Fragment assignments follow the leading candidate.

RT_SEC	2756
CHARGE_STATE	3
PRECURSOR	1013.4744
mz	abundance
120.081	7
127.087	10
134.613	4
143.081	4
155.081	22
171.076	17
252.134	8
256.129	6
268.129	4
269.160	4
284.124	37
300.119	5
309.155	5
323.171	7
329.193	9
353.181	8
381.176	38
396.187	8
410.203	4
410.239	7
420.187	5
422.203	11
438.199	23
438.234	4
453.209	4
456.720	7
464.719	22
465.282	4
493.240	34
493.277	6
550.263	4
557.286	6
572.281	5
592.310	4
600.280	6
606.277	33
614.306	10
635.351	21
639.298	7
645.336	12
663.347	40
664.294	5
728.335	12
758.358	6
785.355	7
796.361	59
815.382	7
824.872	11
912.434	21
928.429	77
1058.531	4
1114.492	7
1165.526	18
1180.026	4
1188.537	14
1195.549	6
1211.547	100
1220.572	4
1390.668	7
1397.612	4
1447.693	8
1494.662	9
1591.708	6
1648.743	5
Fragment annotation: imm(F) = 120.081, int(GP-CO) = 127.087, int(P[+15.9949]G-CO) = 143.081, int(GP) = 155.081, int(P[+15.9949]G) = 171.076, int(GPP) = 252.134, int(P[+15.9949]GP) = 268.129, int(PGE) = 284.124, int(GEP[+15.9949]) = 300.119, int(GPPG) = 309.155, b4-H2O = 323.171, y3 = 329.193, int(PPGE) = 381.176, int(P[+15.9949]GPQ) = 396.187, a5 = 410.239, int(P[+15.9949]GPPG) = 422.203, int(PGEPG) = 438.199, b5 = 438.234, int(P[+15.9949]GPQG) = 453.209, y10++ = 464.719, int(P[+15.9949]GPPGA) = 493.240, y5 = 557.286, b7 = 592.310, int(P[+15.9949]GPQGF) = 600.280, y13++ = 606.277, y6 = 614.306, a8 = 635.351, b8-H2O = 645.336, b8 = 663.347, y8 = 758.358, y17++ = 796.361, y9 = 815.382, y18++ = 824.872, y10 = 928.429, b12 = 1058.531, y12 = 1114.492, y25-NH3++ = 1180.026, y25++ = 1188.537, y13 = 1211.547, b15 = 1390.668, y15 = 1397.612, b16 = 1447.693, y16 = 1494.662, y17 = 1591.708, y18 = 1648.743
Suggested sequence: GLP[+15.9949]GPPGAP[+15.9949]GPQGFQGPPGEPGEP[+15.9949]GGSGPMGPR (0.65) / another sequence or form (0.35)
Observed mass: 3037.401 Da

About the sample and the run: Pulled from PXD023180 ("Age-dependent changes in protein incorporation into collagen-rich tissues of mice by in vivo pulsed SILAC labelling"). Biological source: Mus musculus. Conditions of this sample: treatment: pulsed SILAC heavy lysine diet. Digest: trypsin. Which fragmentation method? HCD.